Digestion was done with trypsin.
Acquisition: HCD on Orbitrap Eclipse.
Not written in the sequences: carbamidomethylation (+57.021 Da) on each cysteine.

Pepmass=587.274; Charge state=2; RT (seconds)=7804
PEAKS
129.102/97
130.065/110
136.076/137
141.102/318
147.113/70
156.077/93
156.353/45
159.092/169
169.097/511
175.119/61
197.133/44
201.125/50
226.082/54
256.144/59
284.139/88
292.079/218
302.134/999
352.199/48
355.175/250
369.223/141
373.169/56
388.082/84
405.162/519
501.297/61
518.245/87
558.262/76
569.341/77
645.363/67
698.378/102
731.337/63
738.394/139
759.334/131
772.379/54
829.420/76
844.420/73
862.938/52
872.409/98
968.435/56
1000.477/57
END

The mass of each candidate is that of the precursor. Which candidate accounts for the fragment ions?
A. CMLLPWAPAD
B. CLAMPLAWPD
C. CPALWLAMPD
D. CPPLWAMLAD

Best fit: A
Matches (b and y ions) = 6 for A, 0 for B, 0 for C and 0 for D.

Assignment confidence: near certain
Explained peaks: Imm-W at 159.09, b(2) at 292.08, y(3) at 302.13, PWA internal at 355.18, y(4) at 373.17, b(3) at 405.16, b(4) at 518.25, a(7) at 844.42, b(7) at 872.41